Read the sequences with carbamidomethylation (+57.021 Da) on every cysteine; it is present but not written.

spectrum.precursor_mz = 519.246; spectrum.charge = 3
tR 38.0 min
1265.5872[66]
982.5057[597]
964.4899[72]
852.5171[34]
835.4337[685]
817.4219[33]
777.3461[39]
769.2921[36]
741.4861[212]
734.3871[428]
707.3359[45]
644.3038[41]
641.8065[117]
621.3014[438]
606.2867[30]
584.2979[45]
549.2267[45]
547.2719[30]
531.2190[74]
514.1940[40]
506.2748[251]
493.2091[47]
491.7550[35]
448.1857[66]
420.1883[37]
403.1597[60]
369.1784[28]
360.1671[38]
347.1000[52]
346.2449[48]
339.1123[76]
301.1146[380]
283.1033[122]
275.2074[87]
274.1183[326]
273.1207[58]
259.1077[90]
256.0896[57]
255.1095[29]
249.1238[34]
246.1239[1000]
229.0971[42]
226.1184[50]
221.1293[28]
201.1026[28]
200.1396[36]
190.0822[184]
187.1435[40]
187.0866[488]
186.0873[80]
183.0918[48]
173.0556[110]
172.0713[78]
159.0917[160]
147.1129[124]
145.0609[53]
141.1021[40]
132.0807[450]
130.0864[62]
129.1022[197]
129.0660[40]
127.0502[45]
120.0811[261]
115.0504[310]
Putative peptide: SWN[+0.9840]GQFTIDCAKK
P(correct): 98%
Modified residues: deamidation on N3 | Chemical formula: C68H102N18O22S | Monoisotopic mass: 1554.7137 Da | Explained intensity: 66% | Bond coverage: 10 of 12 | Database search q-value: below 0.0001 | Protein: Peptidase A1 domain-containing protein (SMACR_03712, A0A8S8ZYK3) | Neutral mass: 1554.716 Da | Residues whose order the peaks leave open: S1-W2, G4-Q5
Interpreted peaks: 120.0811 [F immonium] | 129.1022 [y1-H2O] | 130.0864 [y1-NH3] | 145.0609 [internal-N[+0.9840]G-CO] | 147.1129 [y1] | 159.0917 [W immonium] | 173.0556 [internal-N[+0.9840]G] | 186.0873 [internal-GQ] | 200.1396 [internal-AK] | 221.1293 [internal-FT-CO] | 246.1239 [a2] | 249.1238 [internal-FT] | 274.1183 [b2] | 275.2074 [y2] | 301.1146 [internal-N[+0.9840]GQ] | 346.2449 [y3] | 347.1000 [internal-DCA] | 360.1671 [internal-CAK] | 448.1857 [internal-N[+0.9840]GQF] | 491.7550 [y8^2+] | 506.2748 [y4] | 547.2719 [y9-NH3^2+] | 584.2979 [y10^2+] | 621.3014 [y5] | 641.8065 [y11^2+] | 734.3871 [y6] | 817.4219 [y7-H2O] | 835.4337 [y7] | 964.4899 [y8-H2O] | 982.5057 [y8] | 1265.5872 [y11-NH3]

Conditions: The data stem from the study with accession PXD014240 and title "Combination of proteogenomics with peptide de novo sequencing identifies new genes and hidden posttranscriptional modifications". The biological source of the sample is Sordaria macrospora. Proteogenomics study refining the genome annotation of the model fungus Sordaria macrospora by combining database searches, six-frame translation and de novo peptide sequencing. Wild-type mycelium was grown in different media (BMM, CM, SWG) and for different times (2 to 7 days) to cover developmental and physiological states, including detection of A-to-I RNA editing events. Sample details: strain: R19027 (wild type); genotype: wild type; genome: PRJNA391581; material: mycelium; time: 7 days; medium: BMM liquid medium; method: trypsin digestion, pH 8. The enzyme used for digestion was trypsin.